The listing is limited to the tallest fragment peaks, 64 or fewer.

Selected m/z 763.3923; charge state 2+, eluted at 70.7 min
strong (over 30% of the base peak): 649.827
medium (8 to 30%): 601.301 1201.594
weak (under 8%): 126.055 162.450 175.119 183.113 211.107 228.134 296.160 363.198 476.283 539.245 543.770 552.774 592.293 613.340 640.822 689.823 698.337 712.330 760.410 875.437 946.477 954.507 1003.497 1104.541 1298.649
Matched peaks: 175.119 -> y1 | 363.198 -> y3 | 476.283 -> y4 | 613.340 -> y5 | 760.410 -> y6 | 875.437 -> y7 | 946.477 -> y8 | 1003.497 -> y9 | 1104.541 -> y10 | 552.774 -> y10^2 | 1201.594 -> y11 | 601.301 -> y11^2 | 1298.649 -> y12 | 649.827 -> y12^2 | 228.134 -> b2 | 543.770 -> y10-18^2 | 592.293 -> y11-18^2 | 640.822 -> y12-18^2 | 698.337 -> y13-17^2 | 211.107 -> b2-17 | 296.160 -> int(PPT) | 539.245 -> int(PPTGAD)
Matches:
* INPPTGADFHITSR (0.99)
PTMs: none
Chemical formula: C67H104N20O21
Calculated mass: 1524.7685 Da
Mass error: +1.0 ppm
Explained intensity: 96%
Bond coverage: 11 of 13
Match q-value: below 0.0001
Precursor neutral mass: 1524.770 Da

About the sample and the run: Peptides were produced with trypsin as the protease. Fragmentation mode: HCD.